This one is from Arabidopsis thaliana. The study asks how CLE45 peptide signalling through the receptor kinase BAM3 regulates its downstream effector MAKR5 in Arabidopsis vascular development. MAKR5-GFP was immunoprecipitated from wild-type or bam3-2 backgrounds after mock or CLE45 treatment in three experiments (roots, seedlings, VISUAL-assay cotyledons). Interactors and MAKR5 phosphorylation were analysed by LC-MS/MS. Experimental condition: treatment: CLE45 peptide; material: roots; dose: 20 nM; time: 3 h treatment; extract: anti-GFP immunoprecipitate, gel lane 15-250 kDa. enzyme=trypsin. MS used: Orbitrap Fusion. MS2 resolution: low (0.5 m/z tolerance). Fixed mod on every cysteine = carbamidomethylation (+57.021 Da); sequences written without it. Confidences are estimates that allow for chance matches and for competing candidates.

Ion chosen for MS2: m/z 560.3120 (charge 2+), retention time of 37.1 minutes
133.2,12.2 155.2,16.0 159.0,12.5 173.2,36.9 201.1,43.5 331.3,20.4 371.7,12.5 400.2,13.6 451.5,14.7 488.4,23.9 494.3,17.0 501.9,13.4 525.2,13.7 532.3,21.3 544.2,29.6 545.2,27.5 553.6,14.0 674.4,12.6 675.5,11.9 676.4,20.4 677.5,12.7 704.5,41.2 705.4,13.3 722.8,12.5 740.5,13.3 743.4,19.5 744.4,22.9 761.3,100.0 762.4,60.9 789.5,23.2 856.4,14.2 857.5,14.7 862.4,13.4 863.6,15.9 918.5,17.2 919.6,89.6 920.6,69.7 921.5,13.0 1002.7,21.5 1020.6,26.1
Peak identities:
* 331.3 = y3
* 494.3 = y4
* 704.5 = y6
* 761.3 = y7
* 862.4 = y8
* 919.6 = y9
* 1020.6 = y10
* 201.1 = b2
* 789.5 = b8
* 744.4 = y7-NH3
* 1002.7 = y10-H2O
* 173.2 = a2
* 705.4 = y6 iso1
* 762.4 = y7 iso1
Possible peptides:
* VTGTGPLYVGR (0.99)
Elemental formula: C50H82N14O15; Mass error: +0.9 ppm; Matched intensity: 53%; Bonds covered: 7 of 10; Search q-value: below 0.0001; Neutral mass: 1118.609 Da; Order taken from the database: P6-L7, V9-R11